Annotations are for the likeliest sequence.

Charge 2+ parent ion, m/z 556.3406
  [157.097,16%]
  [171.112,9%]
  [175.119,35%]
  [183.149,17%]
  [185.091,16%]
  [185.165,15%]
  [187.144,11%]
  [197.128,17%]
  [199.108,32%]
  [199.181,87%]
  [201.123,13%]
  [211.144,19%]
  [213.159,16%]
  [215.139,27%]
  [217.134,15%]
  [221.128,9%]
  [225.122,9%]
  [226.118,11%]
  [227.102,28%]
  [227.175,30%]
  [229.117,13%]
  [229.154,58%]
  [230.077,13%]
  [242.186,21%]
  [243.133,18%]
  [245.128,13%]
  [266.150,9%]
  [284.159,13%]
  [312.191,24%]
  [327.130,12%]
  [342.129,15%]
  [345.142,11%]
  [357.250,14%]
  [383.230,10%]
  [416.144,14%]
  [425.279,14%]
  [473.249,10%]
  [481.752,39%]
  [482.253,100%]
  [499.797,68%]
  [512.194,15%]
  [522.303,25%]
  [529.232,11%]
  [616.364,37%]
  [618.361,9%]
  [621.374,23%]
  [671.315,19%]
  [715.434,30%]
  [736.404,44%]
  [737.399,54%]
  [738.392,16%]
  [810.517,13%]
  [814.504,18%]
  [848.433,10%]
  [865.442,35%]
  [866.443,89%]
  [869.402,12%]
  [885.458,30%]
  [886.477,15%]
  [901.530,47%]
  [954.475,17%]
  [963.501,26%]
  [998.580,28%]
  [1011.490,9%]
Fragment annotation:
499.797	y10^2
901.530	y9
616.364	y6
715.434	y7
998.580	y10
211.144	b2
814.504	y8
183.149	a2
Top hit: IPSVVGLAVEK [very strong, 99%]
PTMs: none; Formula: C51H90N12O15; Theoretical neutral mass: 1110.6649 Da; Error: +1.6 ppm; Intensity explained: 17%; Bonds covered: 5 of 10; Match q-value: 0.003; Protein's organism: Aquifex aeolicus; Precursor neutral mass: 1110.667 Da; Cleavage: one end was not made by the enzyme; Order taken from the database: G6-K11

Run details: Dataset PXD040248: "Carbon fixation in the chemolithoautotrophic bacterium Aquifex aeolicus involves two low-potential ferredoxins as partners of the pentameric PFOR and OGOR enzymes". Sample origin: Aquifex aeolicus. Experimental condition: strain: VF5; material: cells; medium: SME mineral medium with thiosulfate under H2/CO2; time: late exponential phase; extract: total protein extract (5% SDS), S-Trap digestion. Enzymatic digestion was performed using trypsin. The peptide ions were fragmented by HCD; the mass spectrometer was Q Exactive.